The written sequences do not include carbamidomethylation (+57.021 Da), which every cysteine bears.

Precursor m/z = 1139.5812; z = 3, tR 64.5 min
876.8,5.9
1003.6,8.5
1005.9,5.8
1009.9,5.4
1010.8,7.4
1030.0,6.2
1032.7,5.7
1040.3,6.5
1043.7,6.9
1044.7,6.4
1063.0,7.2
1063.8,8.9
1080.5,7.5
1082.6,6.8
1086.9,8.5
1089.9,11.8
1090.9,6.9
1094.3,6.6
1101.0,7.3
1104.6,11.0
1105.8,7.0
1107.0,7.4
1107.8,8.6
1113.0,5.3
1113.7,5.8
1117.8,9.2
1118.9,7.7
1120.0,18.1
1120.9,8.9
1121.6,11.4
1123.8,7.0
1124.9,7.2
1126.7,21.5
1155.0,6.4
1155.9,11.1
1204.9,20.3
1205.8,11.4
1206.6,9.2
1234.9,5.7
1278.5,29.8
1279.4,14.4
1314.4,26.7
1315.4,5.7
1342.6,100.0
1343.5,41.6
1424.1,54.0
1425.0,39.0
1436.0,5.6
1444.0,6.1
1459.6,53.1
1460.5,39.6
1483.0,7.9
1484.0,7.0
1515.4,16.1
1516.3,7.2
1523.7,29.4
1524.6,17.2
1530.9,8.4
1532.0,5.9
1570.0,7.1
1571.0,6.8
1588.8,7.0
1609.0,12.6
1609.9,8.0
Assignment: VTGLQAYGAFVALDEETQ[Deamidated]GLVHISEVTHGFVK
Reliability: 80%
Precursor neutral mass: 3415.722 Da
Assigned peaks:
876.8,5.9 = ?
1003.6,8.5 = y9
1005.9,5.8 = y18²⁺
1009.9,5.4 = ?
1010.8,7.4 = ?
1030.0,6.2 = ?
1032.7,5.7 = ?
1040.3,6.5 = ?
1043.7,6.9 = ?
1044.7,6.4 = ?
1063.0,7.2 = ?
1063.8,8.9 = y19²⁺
1080.5,7.5 = ?
1082.6,6.8 = b21²⁺
1086.9,8.5 = ?
1089.9,11.8 = ?
1090.9,6.9 = ?
1094.3,6.6 = ?
1101.0,7.3 = ?
1104.6,11.0 = ?
1105.8,7.0 = ?
1107.0,7.4 = ?
1107.8,8.6 = b11
1113.0,5.3 = ?
1113.7,5.8 = ?
1117.8,9.2 = ?
1118.9,7.7 = ?
1120.0,18.1 = y20²⁺
1120.9,8.9 = ?
1121.6,11.4 = ?
1123.8,7.0 = ?
1124.9,7.2 = ?
1126.7,21.5 = ?
1155.0,6.4 = ?
1155.9,11.1 = y21²⁺
1204.9,20.3 = y22²⁺
1205.8,11.4 = ?
1206.6,9.2 = ?
1234.9,5.7 = ?
1278.5,29.8 = y23²⁺
1279.4,14.4 = ?
1314.4,26.7 = y24²⁺
1315.4,5.7 = ?
1342.6,100.0 = y25²⁺
1343.5,41.6 = ?
1424.1,54.0 = y26²⁺
1425.0,39.0 = ?
1436.0,5.6 = ?
1444.0,6.1 = ?
1459.6,53.1 = y27²⁺
1460.5,39.6 = ?
1483.0,7.9 = ?
1484.0,7.0 = ?
1515.4,16.1 = ?
1516.3,7.2 = ?
1523.7,29.4 = y28²⁺
1524.6,17.2 = ?
1530.9,8.4 = ?
1532.0,5.9 = ?
1570.0,7.1 = ?
1571.0,6.8 = ?
1588.8,7.0 = ?
1609.0,12.6 = y30²⁺
1609.9,8.0 = ?

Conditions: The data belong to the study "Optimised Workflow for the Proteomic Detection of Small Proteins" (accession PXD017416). The sample originates from Bacillus subtilis subsp. subtilis str. 168. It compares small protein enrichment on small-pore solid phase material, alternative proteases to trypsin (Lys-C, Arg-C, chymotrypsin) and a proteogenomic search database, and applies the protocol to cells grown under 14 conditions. Digested with trypsin. Frag. method: CID. Expect fragment mass errors of up to 0.5 m/z.